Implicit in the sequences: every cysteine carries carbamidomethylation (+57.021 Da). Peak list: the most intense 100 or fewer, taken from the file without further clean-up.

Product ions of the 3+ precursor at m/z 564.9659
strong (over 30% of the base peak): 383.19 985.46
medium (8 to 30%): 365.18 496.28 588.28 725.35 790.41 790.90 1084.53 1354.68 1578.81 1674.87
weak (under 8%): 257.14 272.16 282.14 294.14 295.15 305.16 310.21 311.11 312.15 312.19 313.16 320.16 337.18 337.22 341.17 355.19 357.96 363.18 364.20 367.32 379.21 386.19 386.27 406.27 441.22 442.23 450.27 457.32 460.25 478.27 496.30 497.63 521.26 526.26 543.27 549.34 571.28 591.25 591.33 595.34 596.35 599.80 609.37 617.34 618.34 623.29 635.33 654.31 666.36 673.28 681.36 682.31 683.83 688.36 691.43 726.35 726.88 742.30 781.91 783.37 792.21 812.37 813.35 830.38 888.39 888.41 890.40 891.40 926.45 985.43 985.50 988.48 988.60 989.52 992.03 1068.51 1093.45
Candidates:
  IQ[-17.0265]ISALVPYHFHER (prob. 0.65)
Precursor neutral mass: 1691.876 Da
Peak identities: 441.22 (y3 +HER), 588.28 (y4 +F), 725.35 (y5 +H), 363.18 (y5++), 888.41 (y6 +Y), 985.46 (y7 +P), 1084.53 (y8 +V), 790.41 (y13++), 496.28 (b5), 478.27 (b5-H2O), 310.21 (a3), 312.15 (internal-Q[-17.0265]IS), 383.19 (internal-Q[-17.0265]ISA), 682.31 (internal-PYHFH), 726.35 (y5 M+1)

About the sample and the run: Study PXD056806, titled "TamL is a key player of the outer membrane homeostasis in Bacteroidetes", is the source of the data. The sample is from Flavobacterium johnsoniae. The study asks what the TamA-like lipoprotein TamL does in the Bacteroidota Flavobacterium johnsoniae, using an IPTG-controlled TamL depletion strain. Cells were grown with IPTG (TamL expressed) or without it (TamL depleted), and outer membrane fractions and outer membrane vesicles were compared by label-free proteomics, with lipidomics and pull-downs as further analyses. Conditions of this sample: medium: CYE medium. Digestion was done with trypsin. Instrument | timsTOF Pro.